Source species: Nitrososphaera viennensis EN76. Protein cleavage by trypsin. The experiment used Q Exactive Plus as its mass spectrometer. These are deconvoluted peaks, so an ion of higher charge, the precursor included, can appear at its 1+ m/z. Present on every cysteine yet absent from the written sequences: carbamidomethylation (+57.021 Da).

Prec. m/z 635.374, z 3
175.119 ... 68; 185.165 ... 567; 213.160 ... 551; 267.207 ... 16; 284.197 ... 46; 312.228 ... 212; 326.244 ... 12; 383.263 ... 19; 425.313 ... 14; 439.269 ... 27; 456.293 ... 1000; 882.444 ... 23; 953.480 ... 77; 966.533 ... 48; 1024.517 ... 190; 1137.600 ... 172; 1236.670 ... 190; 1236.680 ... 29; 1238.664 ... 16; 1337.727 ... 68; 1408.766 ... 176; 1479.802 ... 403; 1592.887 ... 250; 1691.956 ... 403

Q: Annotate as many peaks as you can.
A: 175.12: y1, 456.29: y4, 966.53: y9, 1236.68: y11, 1337.73: y12, 1408.77: y13, 1479.80: y14, 1592.89: y15, 1691.96: y16, 213.16: b2, 312.23: b3, 425.31: b4, 439.27: y4-17, 185.17: a2, 284.20: internal VIA, 326.24: internal IVI

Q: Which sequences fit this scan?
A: VIVIAATNRPNAIDPALR
Match confidence: 99%
Competing matches: none found